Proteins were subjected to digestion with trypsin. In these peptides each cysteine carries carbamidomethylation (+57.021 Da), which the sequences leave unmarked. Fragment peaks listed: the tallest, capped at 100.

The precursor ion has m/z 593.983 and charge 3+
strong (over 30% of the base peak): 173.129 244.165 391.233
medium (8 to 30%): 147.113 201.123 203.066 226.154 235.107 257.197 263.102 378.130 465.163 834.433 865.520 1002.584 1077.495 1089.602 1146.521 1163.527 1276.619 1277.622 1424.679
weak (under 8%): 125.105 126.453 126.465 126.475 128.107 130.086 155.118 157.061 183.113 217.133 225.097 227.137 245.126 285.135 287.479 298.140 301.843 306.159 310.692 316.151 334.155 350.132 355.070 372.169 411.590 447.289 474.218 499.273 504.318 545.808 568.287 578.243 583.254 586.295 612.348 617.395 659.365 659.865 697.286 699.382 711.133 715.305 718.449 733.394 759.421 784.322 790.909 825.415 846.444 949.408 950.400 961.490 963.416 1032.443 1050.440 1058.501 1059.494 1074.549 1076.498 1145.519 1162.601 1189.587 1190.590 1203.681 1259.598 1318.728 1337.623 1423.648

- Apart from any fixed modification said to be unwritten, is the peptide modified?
  No modification to report.

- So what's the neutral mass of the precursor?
  With 1.00728 as the proton mass, (m/z − 1.00728) × 3 = 1778.927 Da.

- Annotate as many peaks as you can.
  130.086: y1-NH3 | 147.113: y1 | 173.129: a2 | 183.113: b2-H2O | 201.123: b2 | 203.066: int(SD) | 217.133: int(FP-CO) | 225.097: int(SH) | 226.154: y2-H2O | 227.137: y2-NH3 | 235.107: int(DF-CO) | 244.165: y2 | 245.126: int(FP) | 263.102: int(DF) | 285.135: int(HF) | 298.140: b3-H2O | 316.151: b3 | 350.132: int(SDF) | 372.169: int(SHF) | 378.130: int(DFD) | 391.233: y3 | 465.163: int(SDFD) | 504.318: y4 | 578.243: b5 | 617.395: y5 | 659.365: y11++ | 718.449: y6 | 825.415: y14-NH3++ | 865.520: y7 | 1002.584: y8 | 1089.602: y9 | 1145.519: b10-H2O | 1163.527: b10 | 1276.619: b11 | 1277.622: b11 isotope

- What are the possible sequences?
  {"LSDFDISHFTLIFPK": "99%"}

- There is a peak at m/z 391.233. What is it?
  That's y3 at m/z 391.233, in other words the last 3 residues (FPK), charge 1+.

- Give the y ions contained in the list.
  y1, y2, y3, y4, y5, y6, y7, y8, y9 and y11.